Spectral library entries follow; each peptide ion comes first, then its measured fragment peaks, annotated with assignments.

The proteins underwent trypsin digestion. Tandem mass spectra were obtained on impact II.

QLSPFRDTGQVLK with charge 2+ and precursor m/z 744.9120
• 171.088 : 15%
• 216.085 : 14%
• 225.154 : 19%
• 242.147 : 12% "b2"
• 260.194 : 48% "y2"
• 302.186 : 11%
• 311.100 : 12%
• 328.127 : 48%
• 338.242 : 13%
• 341.215 : 11%
• 345.140 : 16%
• 359.263 : 30% "y3"
• 366.199 : 17%
• 388.229 : 11%
• 388.672 : 12%
• 411.220 : 11%
• 417.210 : 23%
• 441.211 : 22%
• 445.215 : 32%
• 459.224 : 12%
• 464.245 : 28% "b8-H2O^2"
• 483.216 : 24%
• 487.321 : 39% "y4"
• 501.757 : 29% "b9^2"
• 528.245 : 15%
• 565.786 : 16% "b10^2"
• 576.263 : 11%
• 579.271 : 22%
• 599.275 : 13%
• 600.407 : 15%
• 616.308 : 18%
• 642.379 : 22%
• 655.302 : 11%
• 677.396 : 12%
• 678.340 : 13%
• 679.339 : 19%
• 685.324 : 11%
• 729.413 : 17% "b6"
• 736.401 : 59% "precursor-NH3^2"
• 759.317 : 15%
• 776.338 : 31%
• 791.367 : 21%
• 794.371 : 27%
• 806.400 : 54%
• 861.426 : 16%
• 872.401 : 20%
• 873.521 : 23%
• 883.420 : 13%
• 889.423 : 100%
• 917.441 : 19%
• 928.471 : 14%
• 934.460 : 16%
• 935.461 : 29%
• 944.562 : 21%
• 985.486 : 11% "b9-NH3"
• 1002.506 : 68% "b9"
• 1048.546 : 17%
• 1072.617 : 15%
• 1130.564 : 45% "b10"
• 1160.627 : 18% "y10"
• 1187.643 : 26%
• 1229.630 : 23% "b11"
• 1334.708 : 12%
• 1345.688 : 15%
Reliability: 95%